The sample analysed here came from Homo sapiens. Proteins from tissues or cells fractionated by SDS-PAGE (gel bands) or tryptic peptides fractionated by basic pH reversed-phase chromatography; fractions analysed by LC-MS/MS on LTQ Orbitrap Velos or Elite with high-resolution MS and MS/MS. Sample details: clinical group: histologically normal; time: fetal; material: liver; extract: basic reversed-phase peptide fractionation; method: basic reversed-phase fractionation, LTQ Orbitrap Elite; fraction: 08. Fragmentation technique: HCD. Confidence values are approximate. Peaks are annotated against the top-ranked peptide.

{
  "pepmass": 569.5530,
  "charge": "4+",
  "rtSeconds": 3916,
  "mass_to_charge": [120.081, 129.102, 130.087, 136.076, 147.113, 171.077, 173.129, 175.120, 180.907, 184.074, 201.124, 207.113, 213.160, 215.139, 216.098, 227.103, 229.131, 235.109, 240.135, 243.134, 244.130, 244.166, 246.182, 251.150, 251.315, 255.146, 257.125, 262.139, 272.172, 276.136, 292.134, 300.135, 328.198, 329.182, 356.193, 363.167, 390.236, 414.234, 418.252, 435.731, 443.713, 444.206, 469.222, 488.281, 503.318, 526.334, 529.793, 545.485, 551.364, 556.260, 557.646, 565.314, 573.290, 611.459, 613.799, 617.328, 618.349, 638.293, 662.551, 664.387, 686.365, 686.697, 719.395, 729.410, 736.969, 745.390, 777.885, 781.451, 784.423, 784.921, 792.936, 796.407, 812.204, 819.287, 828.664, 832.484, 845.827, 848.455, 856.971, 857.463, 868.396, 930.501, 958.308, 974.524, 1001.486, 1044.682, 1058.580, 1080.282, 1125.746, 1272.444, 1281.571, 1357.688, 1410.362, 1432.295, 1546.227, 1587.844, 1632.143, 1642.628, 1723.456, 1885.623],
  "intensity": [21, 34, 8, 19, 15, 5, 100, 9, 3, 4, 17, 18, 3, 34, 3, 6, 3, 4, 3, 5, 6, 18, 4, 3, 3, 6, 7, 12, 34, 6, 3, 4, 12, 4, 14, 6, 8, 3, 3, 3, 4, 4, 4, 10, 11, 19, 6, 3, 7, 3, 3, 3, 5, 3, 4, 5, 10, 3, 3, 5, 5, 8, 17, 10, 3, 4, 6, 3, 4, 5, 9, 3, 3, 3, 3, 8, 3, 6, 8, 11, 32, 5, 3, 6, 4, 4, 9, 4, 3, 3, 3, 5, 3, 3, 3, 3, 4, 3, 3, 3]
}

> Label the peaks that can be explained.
[(147.113, "y1"), (262.139, "y2"), (390.236, "y3"), (503.318, "y4"), (618.349, "y5"), (719.395, "y6"), (832.484, "y7"), (1058.580, "y9"), (529.793, "y9++"), (664.387, "y11++"), (792.936, "y13++"), (856.971, "y14++"), (930.501, "y15++"), (201.124, "b2"), (329.182, "b3"), (129.102, "y1-H2O"), (130.087, "y1-NH3"), (244.130, "y2-H2O"), (784.423, "y13-NH3++"), (848.455, "y14-NH3++"), (173.129, "a2"), (363.167, "internal QSF"), (556.260, "internal PEITD"), (120.081, "Imm-F"), (784.921, "y13-NH3++ 13C")]

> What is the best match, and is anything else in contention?
1) SLQSFQQERLPEITDLKDK | 0.99

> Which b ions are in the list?
b2 and b3.